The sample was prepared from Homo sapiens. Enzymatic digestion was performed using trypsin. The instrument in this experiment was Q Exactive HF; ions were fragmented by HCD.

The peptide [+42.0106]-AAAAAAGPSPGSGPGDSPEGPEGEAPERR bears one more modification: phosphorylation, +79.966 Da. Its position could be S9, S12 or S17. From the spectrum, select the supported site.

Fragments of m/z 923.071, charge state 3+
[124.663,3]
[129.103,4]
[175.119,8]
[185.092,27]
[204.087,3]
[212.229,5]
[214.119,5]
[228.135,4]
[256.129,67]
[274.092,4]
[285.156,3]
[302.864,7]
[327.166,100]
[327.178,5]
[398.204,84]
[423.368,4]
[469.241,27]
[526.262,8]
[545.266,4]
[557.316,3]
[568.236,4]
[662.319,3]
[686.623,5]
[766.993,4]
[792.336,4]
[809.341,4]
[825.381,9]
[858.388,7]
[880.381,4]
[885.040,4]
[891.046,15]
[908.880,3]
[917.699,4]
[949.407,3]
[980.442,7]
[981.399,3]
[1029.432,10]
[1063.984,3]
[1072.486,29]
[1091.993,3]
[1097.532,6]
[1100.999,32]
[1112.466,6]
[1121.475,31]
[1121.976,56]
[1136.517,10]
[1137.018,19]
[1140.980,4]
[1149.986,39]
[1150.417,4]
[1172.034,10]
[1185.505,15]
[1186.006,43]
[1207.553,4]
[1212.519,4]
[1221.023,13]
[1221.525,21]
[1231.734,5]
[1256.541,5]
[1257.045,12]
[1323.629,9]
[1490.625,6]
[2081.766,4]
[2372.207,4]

The site turns out to be S17: [+42.0106]-AAAAAAGPSPGSGPGDS[+79.9663]PEGPEGEAPERR. When tested against y17^2 at 908.880 and y13 at 1490.625, the placement at S17 holds and the placement at S12 does not. Ion(s) y17^2 at 908.880, y20^2 at 1029.432 and y13 at 1490.625: match for S17, no match for S9.

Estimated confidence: confident
Fragment assignments:
- y1, 175.119
- y4, 557.316
- y10, 1097.532
- y12, 1323.629
- y12^2, 662.319
- y13, 1490.625
- y17^2, 908.880
- y20^2, 1029.432
- y22^2, 1121.475
- y23^2, 1149.986
- y24^2, 1185.505
- y25^2, 1221.023
- y26^2, 1256.541
- b2, 185.092
- b3, 256.129
- b4, 327.166
- b5, 398.204
- b6, 469.241
- b7, 526.262
- y20-98^2, 980.442
- y22-98^2, 1072.486
- y22-18^2, 1112.466
- y23-98^2, 1100.999
- y23-18^2, 1140.980
- y24-98^2, 1136.517
- y25-98^2, 1172.034
- y25-17^2, 1212.519
- y26-98^2, 1207.553
- a3, 228.135
- int AAA, 214.119
- int AAAA, 285.156
- y22^2 iso1, 1121.976
- y24-98^2 iso1, 1137.018
- y24^2 iso1, 1186.006
- y25^2 iso1, 1221.525
- y26^2 iso1, 1257.045